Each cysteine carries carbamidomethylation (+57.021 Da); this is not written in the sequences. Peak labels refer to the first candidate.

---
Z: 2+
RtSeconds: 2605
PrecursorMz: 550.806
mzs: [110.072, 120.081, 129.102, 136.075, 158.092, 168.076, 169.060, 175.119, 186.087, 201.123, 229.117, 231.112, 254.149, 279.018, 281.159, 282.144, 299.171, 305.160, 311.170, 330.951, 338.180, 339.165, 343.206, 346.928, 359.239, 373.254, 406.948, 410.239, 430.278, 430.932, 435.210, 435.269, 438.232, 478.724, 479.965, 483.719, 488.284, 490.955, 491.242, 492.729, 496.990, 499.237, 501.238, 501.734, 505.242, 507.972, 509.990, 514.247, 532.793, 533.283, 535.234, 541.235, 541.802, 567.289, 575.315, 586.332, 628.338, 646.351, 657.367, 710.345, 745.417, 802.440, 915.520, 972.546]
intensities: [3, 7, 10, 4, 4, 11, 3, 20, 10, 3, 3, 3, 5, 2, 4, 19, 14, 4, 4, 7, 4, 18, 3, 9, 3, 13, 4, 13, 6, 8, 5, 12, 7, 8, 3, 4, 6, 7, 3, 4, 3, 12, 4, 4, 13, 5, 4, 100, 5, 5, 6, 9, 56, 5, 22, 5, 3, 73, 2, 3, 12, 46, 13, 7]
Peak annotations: 158.092 [a2]; 168.076 [b2-H2O]; 169.060 [b2-NH3]; 175.119 [y1]; 186.087 [b2]; 281.159 [b3-H2O]; 282.144 [b3-NH3]; 299.171 [b3]; 338.180 [b4-H2O]; 339.165 [b4-NH3]; 373.254 [y3]; 438.232 [b5-NH3]; 488.284 [y4]; 541.802 [precursor-H2O++]; 575.315 [y5]; 628.338 [y6-H2O]; 646.351 [y6]; 710.345 [b8-H2O]; 745.417 [y7]; 802.440 [y8]; 915.520 [y9]; 972.546 [y10]
Candidate: QGLGVASDVVR, very strong
Mods: none
Elemental formula: C46H81N15O16
Explained intensity: 53%
Cleavages seen: 9 of 10
Source protein: Glypican-1 (GPC1, P35052)
Position in protein: 225-235
Order taken from the database: none

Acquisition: The biological source of the sample is Homo sapiens. How were the ions fragmented? By HCD.